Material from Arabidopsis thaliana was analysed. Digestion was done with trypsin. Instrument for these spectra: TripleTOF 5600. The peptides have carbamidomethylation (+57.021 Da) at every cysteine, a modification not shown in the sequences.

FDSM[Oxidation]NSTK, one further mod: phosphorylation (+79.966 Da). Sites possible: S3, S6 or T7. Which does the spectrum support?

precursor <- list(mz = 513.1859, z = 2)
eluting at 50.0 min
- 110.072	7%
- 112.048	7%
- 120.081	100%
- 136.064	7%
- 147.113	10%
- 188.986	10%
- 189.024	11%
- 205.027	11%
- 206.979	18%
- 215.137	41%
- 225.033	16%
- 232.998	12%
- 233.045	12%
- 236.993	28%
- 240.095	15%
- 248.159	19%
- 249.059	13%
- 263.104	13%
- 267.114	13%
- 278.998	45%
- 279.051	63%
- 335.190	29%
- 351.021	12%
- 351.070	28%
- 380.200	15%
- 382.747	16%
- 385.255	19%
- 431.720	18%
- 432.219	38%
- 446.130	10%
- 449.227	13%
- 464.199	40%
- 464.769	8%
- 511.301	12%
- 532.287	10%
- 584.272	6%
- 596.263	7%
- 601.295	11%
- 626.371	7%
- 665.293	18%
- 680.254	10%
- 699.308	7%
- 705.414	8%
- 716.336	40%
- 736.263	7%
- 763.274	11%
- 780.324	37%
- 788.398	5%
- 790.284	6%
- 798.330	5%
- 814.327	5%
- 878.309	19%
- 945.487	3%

Putting the modification on S3 matches y(3) at 335.190, y(4) at 449.227 and y(5) at 596.263; putting it on S6 does not. The fragment evidence, y(2) at 248.159, y(3) at 335.190 and y(4) at 449.227, agrees with S3 but not with T7. The site is S3, that is, FDS[Phospho]M[Oxidation]NSTK.

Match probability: 0.98
Ion assignments: y(1) 147.113, y(2) 248.159, y(3) 335.190, y(4) 449.227, y(5) 596.263, y(6) 763.274, y(7) 878.309, b(2) 263.104, y(6)-H3PO4 665.293, y(7)-H3PO4 780.324, prec-H3PO4²⁺ 464.199, imm. F 120.081